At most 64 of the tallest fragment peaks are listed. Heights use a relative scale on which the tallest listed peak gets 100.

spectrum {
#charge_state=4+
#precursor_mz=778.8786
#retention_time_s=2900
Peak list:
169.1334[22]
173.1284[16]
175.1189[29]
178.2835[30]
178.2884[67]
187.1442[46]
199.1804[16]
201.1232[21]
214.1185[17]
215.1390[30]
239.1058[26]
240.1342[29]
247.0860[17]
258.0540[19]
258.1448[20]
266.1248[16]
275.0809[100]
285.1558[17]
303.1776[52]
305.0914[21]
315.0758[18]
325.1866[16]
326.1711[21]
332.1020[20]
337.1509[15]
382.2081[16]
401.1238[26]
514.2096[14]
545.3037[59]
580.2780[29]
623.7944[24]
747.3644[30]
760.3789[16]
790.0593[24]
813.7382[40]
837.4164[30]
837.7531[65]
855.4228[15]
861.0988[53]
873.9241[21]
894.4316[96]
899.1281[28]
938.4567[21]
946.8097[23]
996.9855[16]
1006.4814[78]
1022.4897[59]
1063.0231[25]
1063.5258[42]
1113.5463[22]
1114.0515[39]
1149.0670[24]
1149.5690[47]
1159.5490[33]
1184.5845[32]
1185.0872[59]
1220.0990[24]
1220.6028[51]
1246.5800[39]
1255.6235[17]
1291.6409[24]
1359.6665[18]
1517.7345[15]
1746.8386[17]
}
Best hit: NC[+57.0215]GSLAAAAATLHQTQSALSHQFSDLEQR
How sure: near certain, 99%
Modifications: carbamidomethylation on C2
Elemental formula: C129H206N42O46S
Theoretical neutral mass: 3111.4792 Da
Precursor mass error: +2.0 ppm
Explained intensity: 83%
Taxon: Escherichia coli
Peak identities: b2 = 275.08, y7 = 894.43, y17++ = 1006.48, y23+++ M+1 = 837.75, y8 = 1022.49, y4 = 545.30, y21++ M+1 = 1185.09, y24+++ = 861.10, y2 = 303.18, y22++ M+1 = 1220.60, y20++ M+1 = 1149.57, internal-TL-CO = 187.14, y18++ M+1 = 1063.53, y22+++ = 813.74, y19++ M+1 = 1114.05, y10 = 1246.58, y9 = 1159.55, y21++ = 1184.58, internal-TL = 215.14, y6 = 747.36, y23+++ = 837.42, y1 = 175.12, y9++ = 580.28, internal-GSL-H2O = 240.13, b4-H2O = 401.12, y18++ = 1063.02, y22++ = 1220.10, y21+++ = 790.06, y10++ = 623.79, y20++ = 1149.07, y27+++ = 946.81, y19++ = 1113.55, internal-SL = 201.12, internal-C[+57.0215]GS = 305.09, y15++ = 873.92, internal-GSL = 258.14, b3 = 332.10, b2-NH3 = 258.05, b3-NH3 = 315.08, y11 = 1359.67, internal-AAA = 214.12, y15 = 1746.84, a2 = 247.09, y23++ = 1255.62, internal-AAAA = 285.16, internal-SL-CO = 173.13, internal-HQ = 266.12, y13 = 1517.73, b5-H2O = 514.21

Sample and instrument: This one is from Escherichia coli. The sample: run type: fraction series; strain: K12; material: affinity pull-down eluate from cell lysate; genotype: SPA-tagged nusG; treatment: anti-FLAG pull-down, bait NusG; extract: sulfo-SDA crosslinked tryptic peptides, peptide size exclusion fraction; fraction: SEC fraction 07. Proteolysis: trypsin. The data come from Orbitrap Fusion Lumos.